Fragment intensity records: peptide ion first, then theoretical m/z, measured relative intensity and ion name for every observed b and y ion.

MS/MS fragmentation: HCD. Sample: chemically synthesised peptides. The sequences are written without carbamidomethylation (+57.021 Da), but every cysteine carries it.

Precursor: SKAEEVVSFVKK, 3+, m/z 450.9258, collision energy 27
[147.113,6] [y1]
[216.134,9] [b2]
[261.176,4] [y4^2]
[273.132,4] [b5^2]
[275.208,13] [y2]
[287.171,2] [b3]
[304.692,22] [y5^2]
[322.666,5] [b6^2]
[354.226,16] [y6^2]
[372.200,2] [b7^2]
[374.276,13] [y3]
[403.760,4] [y7^2]
[415.716,3] [b8^2]
[416.214,5] [b4]
[468.282,3] [y8^2]
[521.345,21] [y4]
[532.803,3] [y9^2]
[545.257,40] [b5]
[568.322,33] [y10^2]
[608.377,100] [y5]
[632.369,2] [y11^2]
[644.325,74] [b6]
[707.445,31] [y6]
[743.393,8] [b7]
[806.513,4] [y7]
[830.425,2] [b8]
[935.556,4] [y8]

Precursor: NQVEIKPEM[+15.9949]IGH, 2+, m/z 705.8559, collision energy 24
[156.077,52] [y1]
[213.098,35] [y2]
[243.109,100] [b2]
[326.182,11] [y3]
[342.177,47] [b3]
[470.750,2] [y8^2]
[471.220,47] [b4]
[473.218,5] [y4]
[535.271,3] [y9^2]
[543.268,2] [b9^2]
[584.304,23] [b5]
[584.805,34] [y10^2]
[602.260,1] [y5]
[628.321,1] [b11^2]
[648.834,12] [y11^2]
[699.313,77] [y6]
[712.399,5] [b6]
[827.408,34] [y7]
[938.494,2] [b8]
[940.492,26] [y8]
[1069.535,39] [y9]
[1085.530,5] [b9]
[1168.603,32] [y10]
[1198.614,11] [b10]
[1255.635,17] [b11]

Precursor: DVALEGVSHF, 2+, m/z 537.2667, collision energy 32
[166.086,26] [y1]
[215.103,100] [b2]
[286.140,73] [b3]
[303.145,48] [y2]
[390.177,44] [y3]
[399.224,9] [b4]
[489.246,5] [y4]
[528.266,8] [b5]
[546.267,53] [y5]
[675.310,54] [y6]
[788.394,34] [y7]
[859.431,61] [y8]

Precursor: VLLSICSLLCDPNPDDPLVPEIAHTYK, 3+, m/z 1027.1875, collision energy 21
[147.113,1] [y1]
[213.160,33] [b2]
[326.244,13] [b3]
[411.224,2] [y3]
[413.276,13] [b4]
[479.753,58] [y8^2]
[526.360,10] [b5]
[529.287,6] [y9^2]
[548.283,3] [y4]
[619.320,5] [y5]
[634.356,25] [y11^2]
[686.391,6] [b6]
[691.869,5] [y12^2]
[732.404,2] [y6]
[773.423,5] [b7]
[797.909,24] [y14^2]
[886.507,13] [b8]
[903.457,44] [y16^2]
[958.499,100] [y8]
[960.971,17] [y17^2]
[999.591,10] [b9]
[1040.986,33] [y18^2]
[1057.568,5] [y9]
[1097.528,31] [y19^2]
[1154.070,10] [y20^2]
[1159.621,7] [b10]
[1197.586,20] [y21^2]
[1267.704,16] [y11]
[1274.648,15] [b11]
[1277.601,48] [y22^2]
[1334.143,13] [y23^2]
[1335.169,14] [b24^2]
[1377.659,32] [y24^2]
[1382.731,3] [y12]
[1434.201,18] [y25^2]
[1485.744,8] [b13]
[1594.811,3] [y14]
[1697.824,1] [b15]
[1805.907,3] [y16]
[1812.851,6] [b16]

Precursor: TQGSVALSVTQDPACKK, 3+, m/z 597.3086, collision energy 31
[147.113,10] [y1]
[230.114,65] [b2]
[275.208,8] [y2]
[287.135,9] [b3]
[302.168,18] [y5^2]
[359.681,1] [y6^2]
[374.167,1] [b4]
[423.711,1] [y7^2]
[435.238,9] [y3]
[474.234,16] [y8^2]
[506.276,3] [y4]
[523.769,7] [y9^2]
[544.273,3] [b6]
[567.285,21] [y10^2]
[603.328,100] [y5]
[623.827,23] [y11^2]
[657.357,1] [b7]
[659.345,33] [y12^2]
[708.879,8] [y13^2]
[718.355,25] [y6]
[744.389,1] [b8]
[752.395,8] [y14^2]
[780.906,68] [y15^2]
[846.414,18] [y7]
[947.461,57] [y8]
[1046.530,20] [y9]
[1133.562,44] [y10]
[1246.646,10] [y11]
[1317.683,5] [y12]